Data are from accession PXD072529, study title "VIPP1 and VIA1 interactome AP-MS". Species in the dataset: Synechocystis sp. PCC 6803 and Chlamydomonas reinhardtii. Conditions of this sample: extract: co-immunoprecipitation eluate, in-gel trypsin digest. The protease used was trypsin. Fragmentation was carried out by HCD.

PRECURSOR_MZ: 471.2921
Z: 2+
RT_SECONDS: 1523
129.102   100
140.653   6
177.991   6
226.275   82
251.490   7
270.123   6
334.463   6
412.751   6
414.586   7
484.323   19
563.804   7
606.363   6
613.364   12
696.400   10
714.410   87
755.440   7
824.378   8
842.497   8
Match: VKTEPVLR (99%)
Theoretical neutral mass: 940.5706 Da
Precursor mass error: -1.0 ppm
Bond coverage: 4 of 7
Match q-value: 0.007
Protein: Large ribosomal subunit protein bL17c (CHLRE_02g108850v5, A8I3M4)
Location: 153-160
Species: Chlamydomonas reinhardtii
Order taken from the database: P5-R8
Identified fragments: y6 (714.410), y4 (484.323), y5 (613.364), y6-H2O (696.400), y7 (842.497), y7-H2O²⁺ (412.751)